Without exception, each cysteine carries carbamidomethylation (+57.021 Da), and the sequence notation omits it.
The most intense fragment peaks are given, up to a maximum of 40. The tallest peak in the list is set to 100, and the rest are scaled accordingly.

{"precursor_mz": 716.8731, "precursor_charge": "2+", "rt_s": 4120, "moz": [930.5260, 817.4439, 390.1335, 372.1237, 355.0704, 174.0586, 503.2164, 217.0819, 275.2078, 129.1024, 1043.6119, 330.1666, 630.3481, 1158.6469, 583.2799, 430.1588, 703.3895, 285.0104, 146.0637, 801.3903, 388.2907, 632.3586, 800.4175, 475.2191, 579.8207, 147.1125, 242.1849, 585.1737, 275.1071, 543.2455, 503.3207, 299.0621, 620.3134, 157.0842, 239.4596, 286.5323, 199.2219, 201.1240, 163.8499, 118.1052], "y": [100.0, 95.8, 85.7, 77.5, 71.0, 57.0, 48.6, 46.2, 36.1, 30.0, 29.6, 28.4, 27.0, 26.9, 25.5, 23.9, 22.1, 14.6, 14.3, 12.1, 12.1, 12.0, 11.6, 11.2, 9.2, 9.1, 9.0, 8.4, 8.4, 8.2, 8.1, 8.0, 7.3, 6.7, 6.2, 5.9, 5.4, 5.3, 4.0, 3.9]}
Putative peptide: (ac)-MTDLLNAEDIKK
Confidence in the match: 99%
PTMs: acetylation on the N-terminus; Cleavages seen: 11 of 11; Protein's organism: Homo sapiens
Fragment annotation:
- y1-H2O, 129.1024
- a1, 146.0637
- y1, 147.1125
- b1, 174.0586
- int(TD), 217.0819
- int(IK), 242.1849
- b2, 275.1071
- y2, 275.2078
- int(TDL), 330.1666
- b3-H2O, 372.1237
- y3, 388.2907
- b3, 390.1335
- int(NAED), 430.1588
- a4, 475.2191
- b4, 503.2164
- y4, 503.3207
- y10++, 579.8207
- y11++, 630.3481
- y5, 632.3586
- y6, 703.3895
- y7-NH3, 800.4175
- b7, 801.3903
- y7, 817.4439
- y8, 930.5260
- y9, 1043.6119
- y10, 1158.6469

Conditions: Material from Homo sapiens was analysed. How were the ions fragmented? By HCD.